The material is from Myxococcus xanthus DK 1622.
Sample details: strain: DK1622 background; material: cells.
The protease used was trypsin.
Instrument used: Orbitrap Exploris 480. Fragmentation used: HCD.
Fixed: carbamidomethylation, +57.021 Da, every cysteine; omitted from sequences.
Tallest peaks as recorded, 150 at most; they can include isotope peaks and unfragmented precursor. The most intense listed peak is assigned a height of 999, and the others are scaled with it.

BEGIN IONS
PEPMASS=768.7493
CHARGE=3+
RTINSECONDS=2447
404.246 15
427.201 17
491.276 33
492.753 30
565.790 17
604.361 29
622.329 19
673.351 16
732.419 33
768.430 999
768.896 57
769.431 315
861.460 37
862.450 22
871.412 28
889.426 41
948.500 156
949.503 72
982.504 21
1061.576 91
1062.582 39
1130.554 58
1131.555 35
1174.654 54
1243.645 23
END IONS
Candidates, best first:
- IGSTGEAATTLQIISEQLSSAVK	90%
Formula: C98H170N26O37; Monoisotopic mass: 2303.2220 Da; Intensity explained: 33%; Bonds covered: 9 of 22; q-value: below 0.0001; Source protein: Methyl-accepting chemotaxis protein (MXAN_6027, Q1CZL1); Stretches of unproven order: I1-T10, L11-Q12, S20-K23
Ions assigned:
404.246	y4+
491.276	y5+
604.361	y6+
732.419	y7+
861.460	y8+
871.412	b10-H2O+
889.426	b10+
948.500	y9+
949.503	y9+ isotope
1061.576	y10+
1062.582	y10+ isotope
1130.554	b12+
1131.555	b12+ isotope
1174.654	y11+
1243.645	b13+